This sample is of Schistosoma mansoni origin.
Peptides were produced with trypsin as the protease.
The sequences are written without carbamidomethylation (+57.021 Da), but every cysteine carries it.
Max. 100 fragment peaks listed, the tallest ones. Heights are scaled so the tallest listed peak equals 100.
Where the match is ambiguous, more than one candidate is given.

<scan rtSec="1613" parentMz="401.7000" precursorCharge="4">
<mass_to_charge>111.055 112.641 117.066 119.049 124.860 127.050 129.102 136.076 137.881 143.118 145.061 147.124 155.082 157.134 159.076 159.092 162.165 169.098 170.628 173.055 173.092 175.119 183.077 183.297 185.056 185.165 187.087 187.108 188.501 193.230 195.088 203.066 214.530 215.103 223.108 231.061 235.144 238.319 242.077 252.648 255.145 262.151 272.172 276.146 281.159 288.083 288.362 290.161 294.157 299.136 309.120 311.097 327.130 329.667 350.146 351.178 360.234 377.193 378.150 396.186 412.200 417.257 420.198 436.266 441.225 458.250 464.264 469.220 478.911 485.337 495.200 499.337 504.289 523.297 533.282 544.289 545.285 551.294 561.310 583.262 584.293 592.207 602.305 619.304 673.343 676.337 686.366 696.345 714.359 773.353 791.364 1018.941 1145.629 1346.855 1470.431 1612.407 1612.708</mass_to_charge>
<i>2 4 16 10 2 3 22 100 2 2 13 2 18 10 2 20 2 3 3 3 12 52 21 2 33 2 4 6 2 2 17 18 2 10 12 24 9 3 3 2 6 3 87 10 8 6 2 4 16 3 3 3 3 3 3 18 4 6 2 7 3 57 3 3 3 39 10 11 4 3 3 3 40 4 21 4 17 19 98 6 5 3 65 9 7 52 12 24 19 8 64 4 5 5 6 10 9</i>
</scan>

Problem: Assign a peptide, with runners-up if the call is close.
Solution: GVHGLSYVDDGSGGKR
Confidence in the match: high, 99%

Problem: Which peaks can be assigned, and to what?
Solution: {"immonium Y": 136.076, "y6": 561.310, "y8": 791.364, "y4": 417.257, "y1": 175.119, "y7": 676.337, "y5": 504.289, "int(DD)": 231.061, "b7-H2O": 696.345, "a2": 129.102, "b6-H2O": 533.282, "b6": 551.294, "b7": 714.359, "b4": 351.178, "int(DD-CO)": 203.066, "int(HG)": 195.088, "int(GS-CO)": 117.066, "b3": 294.157, "int(GS)": 145.061, "a7": 686.366, "b5": 464.264, "int(VD)": 215.103, "y8-H2O": 773.353, "y6^2": 281.159, "y8^2": 396.186, "int(DDG)": 288.083, "int(VD-CO)": 187.108, "y6-NH3": 544.289, "y3": 360.234, "a6": 523.297, "a5": 436.266, "int(DG)": 173.055, "y7-H2O^2": 329.667, "int(GS-H2O)": 127.050, "y5^2": 252.648}

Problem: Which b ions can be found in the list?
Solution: b3, b4, b5, b6 and b7.

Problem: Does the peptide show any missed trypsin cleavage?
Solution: missed=1; after K15.